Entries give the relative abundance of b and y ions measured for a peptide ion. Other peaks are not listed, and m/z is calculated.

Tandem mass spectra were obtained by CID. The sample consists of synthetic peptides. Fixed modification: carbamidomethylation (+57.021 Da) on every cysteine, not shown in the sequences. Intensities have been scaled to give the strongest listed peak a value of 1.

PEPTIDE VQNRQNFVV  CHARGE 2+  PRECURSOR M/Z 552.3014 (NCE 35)
(217.155; 0.06) = y2
(228.134; 0.04) = b2
(249.643; 0.01) = b4²⁺
(313.672; 0.01) = b5²⁺
(342.177; 0.01) = b3
(364.223; 0.01) = y3
(370.694; 0.01) = b6²⁺
(381.716; 0.01) = y6²⁺
(438.738; 0.01) = y7²⁺
(444.228; 0.38) = b7²⁺
(478.266; 0.01) = y4
(493.762; 1.00) = b8²⁺
(498.278; 0.03) = b4
(502.767; 0.04) = y8²⁺
(606.325; 0.01) = y5
(626.337; 0.03) = b5
(740.380; 0.05) = b6
(762.426; 0.01) = y6
(876.469; 0.06) = y7
(887.448; 0.21) = b7
(986.517; 0.02) = b8
(1004.527; 0.01) = y8

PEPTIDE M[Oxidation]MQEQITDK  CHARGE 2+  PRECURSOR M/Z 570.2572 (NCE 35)
(262.140; 0.18) = y2
(279.083; 0.21) = b2
(302.669; 0.01) = y5²⁺
(363.187; 0.68) = y3
(367.190; 0.01) = y6²⁺
(407.142; 0.30) = b3
(431.219; 0.06) = y7²⁺
(476.271; 0.30) = y4
(496.740; 0.03) = y8²⁺
(536.184; 0.18) = b4
(604.330; 0.27) = y5
(664.243; 0.13) = b5
(733.373; 0.78) = y6
(777.327; 0.38) = b6
(861.431; 1.00) = y7
(878.375; 0.15) = b7
(992.472; 0.11) = y8
(993.402; 0.16) = b8

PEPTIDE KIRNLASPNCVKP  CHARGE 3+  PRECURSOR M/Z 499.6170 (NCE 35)
(172.121; 0.01) = y3²⁺
(242.186; 0.06) = b2
(244.166; 0.07) = y2
(252.136; 0.02) = y4²⁺
(309.157; 0.03) = y5²⁺
(313.211; 0.08) = b5²⁺
(343.234; 0.07) = y3
(348.729; 0.16) = b6²⁺
(357.684; 0.15) = y6²⁺
(392.245; 0.23) = b7²⁺
(398.287; 0.10) = b3
(401.200; 0.08) = y7²⁺
(436.718; 0.11) = y8²⁺
(440.772; 0.19) = b8²⁺
(493.260; 0.95) = y9²⁺
(503.265; 0.01) = y4
(512.330; 0.06) = b4
(550.282; 0.02) = y10²⁺
(577.809; 0.10) = b10²⁺
(617.308; 0.09) = y5
(625.414; 0.12) = b5
(627.343; 0.53) = b11²⁺
(628.332; 0.58) = y11²⁺
(684.874; 0.51) = y12²⁺
(691.390; 1.00) = b12²⁺
(696.452; 0.08) = b6
(714.360; 0.19) = y6
(783.484; 0.08) = b7
(801.392; 0.13) = y7
(872.429; 0.02) = y8
(880.536; 0.01) = b8
(985.514; 0.01) = y9
(994.579; 0.01) = b9
(1253.678; 0.01) = b11
(1255.658; 0.01) = y11

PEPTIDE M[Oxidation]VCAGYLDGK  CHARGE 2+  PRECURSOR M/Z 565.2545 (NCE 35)
(204.134; 0.10) = y2
(247.111; 0.19) = b2
(298.158; 0.02) = y5²⁺
(319.161; 0.11) = y3
(362.187; 0.02) = y7²⁺
(407.142; 0.21) = b3
(432.245; 0.15) = y4
(442.203; 0.11) = y8²⁺
(478.179; 0.12) = b4
(491.737; 0.05) = y9²⁺
(535.200; 0.14) = b5
(595.309; 0.09) = y5
(652.330; 0.32) = y6
(698.264; 0.11) = b6
(723.367; 0.37) = y7
(811.348; 0.11) = b7
(883.398; 1.00) = y8
(926.375; 0.14) = b8
(982.466; 0.08) = y9
(983.396; 0.04) = b9

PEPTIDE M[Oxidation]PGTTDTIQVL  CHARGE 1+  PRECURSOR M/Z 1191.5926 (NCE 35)
(359.229; 0.01) = y3
(403.165; 0.02) = b4
(472.313; 0.17) = y4
(504.212; 0.02) = b5
(573.361; 0.06) = y5
(619.239; 0.12) = b6
(688.388; 0.02) = y6
(720.287; 0.05) = b7
(789.435; 0.04) = y7
(833.371; 0.27) = b8
(890.483; 0.01) = y8
(947.504; 0.09) = y9
(961.430; 0.27) = b9
(1044.557; 0.04) = y10
(1060.498; 1.00) = b10

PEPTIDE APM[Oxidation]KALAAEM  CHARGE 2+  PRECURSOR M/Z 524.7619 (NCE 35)
(150.058; 0.02) = y1
(169.097; 0.04) = b2
(258.136; 0.01) = b5²⁺
(279.101; 0.12) = y2
(316.133; 0.01) = b3
(350.138; 0.07) = y3
(350.197; 0.07) = b7²⁺
(367.199; 0.02) = y7²⁺
(385.715; 0.07) = b8²⁺
(421.175; 0.10) = y4
(440.717; 0.30) = y8²⁺
(444.228; 0.04) = b4
(450.236; 0.38) = b9²⁺
(489.243; 0.53) = y9²⁺
(515.265; 1.00) = b5
(534.259; 0.02) = y5
(605.296; 0.03) = y6
(628.349; 0.17) = b6
(699.386; 0.16) = b7
(733.391; 0.03) = y7
(770.423; 0.22) = b8
(880.427; 0.16) = y8
(899.466; 0.14) = b9
(977.479; 0.01) = y9

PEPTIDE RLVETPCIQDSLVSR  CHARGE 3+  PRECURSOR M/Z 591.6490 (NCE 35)
(175.119; 0.03) = y1
(181.113; 0.01) = y3²⁺
(185.134; 0.01) = b3²⁺
(262.151; 0.40) = y2
(270.192; 0.02) = b2
(281.171; 0.01) = y5²⁺
(300.179; 0.01) = b5²⁺
(338.685; 0.01) = y6²⁺
(348.706; 0.05) = b6²⁺
(361.219; 0.66) = y3
(369.261; 0.07) = b3
(402.714; 0.27) = y7²⁺
(428.721; 0.27) = b7²⁺
(459.256; 0.32) = y8²⁺
(474.303; 0.21) = y4
(485.263; 0.85) = b8²⁺
(498.303; 0.16) = b4
(539.271; 0.02) = y9²⁺
(549.292; 0.90) = b9²⁺
(561.336; 0.42) = y5
(587.798; 0.01) = y10²⁺
(599.351; 0.54) = b5
(606.806; 0.22) = b10²⁺
(638.322; 0.13) = y11²⁺
(650.322; 0.34) = b11²⁺
(676.362; 1.00) = y6
(696.404; 0.01) = b6
(702.843; 0.05) = y12²⁺
(706.864; 0.66) = b12²⁺
(756.398; 0.94) = b13²⁺
(799.914; 0.22) = b14²⁺
(804.421; 0.85) = y7
(856.435; 0.36) = b7
(917.505; 0.29) = y8
(969.519; 0.20) = b8
(1077.536; 0.04) = y9
(1097.577; 0.01) = b9
(1174.589; 0.02) = y10
(1212.604; 0.01) = b10
(1299.636; 0.01) = b11